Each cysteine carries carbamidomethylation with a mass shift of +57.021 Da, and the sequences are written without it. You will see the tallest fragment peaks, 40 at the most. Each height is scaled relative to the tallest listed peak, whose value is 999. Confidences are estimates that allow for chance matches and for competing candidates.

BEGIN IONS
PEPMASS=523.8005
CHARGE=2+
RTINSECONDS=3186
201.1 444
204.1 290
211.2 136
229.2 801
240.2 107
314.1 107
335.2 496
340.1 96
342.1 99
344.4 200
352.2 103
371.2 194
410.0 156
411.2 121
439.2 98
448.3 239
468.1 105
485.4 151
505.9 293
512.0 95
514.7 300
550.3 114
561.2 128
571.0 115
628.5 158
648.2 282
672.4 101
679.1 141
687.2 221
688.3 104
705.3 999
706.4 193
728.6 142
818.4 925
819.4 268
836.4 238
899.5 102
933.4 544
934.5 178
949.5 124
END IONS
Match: LDLGSLIMGK
ID confidence: very high
Next best: none found
Modifications: none; Formula: C46H83N11O14S; Explained intensity: 74%; Observed mass: 1045.586 Da
Peak annotations:
201.1 → a(2)
204.1 → y(2)
211.2 → b(2)-H2O
229.2 → b(2)
314.1 → a(3)
335.2 → y(3)
342.1 → b(3)
371.2 → a(4)
410.0 → y(8)(2+)
448.3 → y(4)
468.1 → b(5)-H2O
514.7 → prec-H2O(2+)
561.2 → y(5)
648.2 → y(6)
687.2 → y(7)-H2O
688.3 → y(7)-H2O iso1
705.3 → y(7)
706.4 → y(7) iso1
818.4 → y(8)
819.4 → y(8) iso1
933.4 → y(9)
934.5 → y(9) iso1

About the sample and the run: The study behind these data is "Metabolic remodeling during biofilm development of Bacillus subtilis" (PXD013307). Organism: Bacillus subtilis subsp. subtilis NCIB 3610 = ATCC 6051 = DSM 10. Recorded for this sample: strain: NCIB 3610; material: pellicle biofilm cells; time: 28 h. Digestion: trypsin. Fragment ions were generated by HCD. MS2 resolution: low (0.5 m/z tolerance).